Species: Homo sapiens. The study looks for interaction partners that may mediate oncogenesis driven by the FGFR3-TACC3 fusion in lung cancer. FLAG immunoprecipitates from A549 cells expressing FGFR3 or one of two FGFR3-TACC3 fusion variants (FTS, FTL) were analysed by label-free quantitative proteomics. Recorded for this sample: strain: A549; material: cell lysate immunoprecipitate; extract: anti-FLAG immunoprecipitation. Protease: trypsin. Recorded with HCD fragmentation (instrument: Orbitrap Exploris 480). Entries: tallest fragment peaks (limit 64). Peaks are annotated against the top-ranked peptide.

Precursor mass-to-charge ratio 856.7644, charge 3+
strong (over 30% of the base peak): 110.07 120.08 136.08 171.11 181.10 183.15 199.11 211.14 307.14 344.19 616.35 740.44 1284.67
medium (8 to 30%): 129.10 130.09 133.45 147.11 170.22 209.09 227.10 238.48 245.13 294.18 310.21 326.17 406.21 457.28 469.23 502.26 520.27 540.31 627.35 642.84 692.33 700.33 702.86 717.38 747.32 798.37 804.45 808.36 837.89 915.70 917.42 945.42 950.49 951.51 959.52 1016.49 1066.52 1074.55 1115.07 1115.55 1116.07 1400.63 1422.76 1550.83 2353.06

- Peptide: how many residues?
  Length: 22 residues.

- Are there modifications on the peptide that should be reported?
  Yes. Modification(s): carbamidomethylation on C21.

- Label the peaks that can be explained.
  [(147.11, "y1+"), (307.14, "y2+"), (406.21, "y3+"), (616.35, "y5+"), (717.38, "y6+"), (959.52, "y8+"), (1074.55, "y9+"), (1284.67, "y11+"), (642.84, "y11++"), (950.49, "y16++"), (1066.52, "y18++"), (1115.07, "y19++"), (227.10, "b2+"), (129.10, "y1-H2O+"), (130.09, "y1-NH3+"), (502.26, "y4-NH3+"), (702.86, "y12-NH3++"), (209.09, "b2-H2O+"), (520.27, "b5-H2O+"), (1016.49, "b18-H2O++"), (199.11, "a2+"), (183.15, "internal PL-CO"), (211.14, "internal PL"), (245.13, "internal ML"), (310.21, "internal PLV"), (326.17, "internal PLD"), (110.07, "imm. H"), (120.08, "imm. F")]

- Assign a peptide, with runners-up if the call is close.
  EPLPTMFSMLHPLDEITPLVC(cam)K (0.99)

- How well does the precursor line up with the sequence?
  Calculated m/z 856.7685 implies an error of -4.8 ppm.

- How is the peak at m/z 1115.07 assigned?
  At m/z 1115.07: y19++, corresponding to the last 19 residues (PTMFSMLHPLDEITPLVCK), charge 2+.

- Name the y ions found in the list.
  y1, y2, y3, y5, y6, y8, y9, y11, y16, y18 and y19.